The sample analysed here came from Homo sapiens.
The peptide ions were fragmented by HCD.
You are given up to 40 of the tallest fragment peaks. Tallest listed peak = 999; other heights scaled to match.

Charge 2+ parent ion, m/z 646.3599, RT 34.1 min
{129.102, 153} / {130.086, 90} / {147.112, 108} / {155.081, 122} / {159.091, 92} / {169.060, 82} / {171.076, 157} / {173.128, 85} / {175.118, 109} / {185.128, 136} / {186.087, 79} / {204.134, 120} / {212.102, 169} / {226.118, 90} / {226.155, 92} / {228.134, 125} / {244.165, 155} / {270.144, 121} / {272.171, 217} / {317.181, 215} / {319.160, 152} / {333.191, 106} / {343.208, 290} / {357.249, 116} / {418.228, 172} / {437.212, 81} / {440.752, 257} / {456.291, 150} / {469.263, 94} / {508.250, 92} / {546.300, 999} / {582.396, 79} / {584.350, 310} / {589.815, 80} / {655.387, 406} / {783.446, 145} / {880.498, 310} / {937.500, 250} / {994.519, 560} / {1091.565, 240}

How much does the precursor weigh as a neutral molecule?
First m/z − 1.00728, then × 2: 1290.705 Da.

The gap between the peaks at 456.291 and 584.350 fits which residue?
Spacing 128.059 -> glutamine (Q), residue mass 128.059.

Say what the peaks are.
y1 +R 175.118
y2 +P 272.171
y3 +A 343.208
y4 +I 456.291
y5 +Q 584.350
y6 +A 655.387
y7 +Q 783.446
y8 +P 880.498
y8²⁺ 440.752
y9²⁺ +G 469.263
y11²⁺ +PG 546.300
y12²⁺ +S 589.815
a2 173.128
internal PG 155.081
internal IA 185.128
internal PGG 212.102
internal PQ 226.118
internal PGGPQ 437.212
internal PGGPQA 508.250

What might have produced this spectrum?
LSPGGPQAQIAPR - 99%